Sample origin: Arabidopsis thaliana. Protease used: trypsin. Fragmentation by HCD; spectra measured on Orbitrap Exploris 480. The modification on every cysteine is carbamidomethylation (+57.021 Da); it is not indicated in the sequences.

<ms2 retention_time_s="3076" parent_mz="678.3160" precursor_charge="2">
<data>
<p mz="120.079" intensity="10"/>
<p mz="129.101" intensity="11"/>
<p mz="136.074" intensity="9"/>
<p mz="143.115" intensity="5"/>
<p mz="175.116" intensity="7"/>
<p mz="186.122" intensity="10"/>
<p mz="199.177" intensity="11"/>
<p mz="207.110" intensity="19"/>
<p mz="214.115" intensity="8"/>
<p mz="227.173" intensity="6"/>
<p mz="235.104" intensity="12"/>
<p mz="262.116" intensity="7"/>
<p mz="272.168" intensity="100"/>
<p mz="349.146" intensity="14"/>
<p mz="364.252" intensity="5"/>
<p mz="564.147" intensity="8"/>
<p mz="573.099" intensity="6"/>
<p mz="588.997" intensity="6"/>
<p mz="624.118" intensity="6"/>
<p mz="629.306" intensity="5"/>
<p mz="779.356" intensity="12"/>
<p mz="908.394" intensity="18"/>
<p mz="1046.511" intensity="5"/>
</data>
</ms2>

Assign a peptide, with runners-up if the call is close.
SFNVEGTSFDPR
How sure: firm, 99%
Close rivals: none close

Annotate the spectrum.
  120.08 Imm-F
  175.12 y1+
  186.12 internal-NV-CO
  207.11 a2+
  214.12 internal-NV
  235.10 b2+
  262.12 internal-FN
  272.17 y2+
  349.15 b3+
  779.36 y7+
  908.39 y8+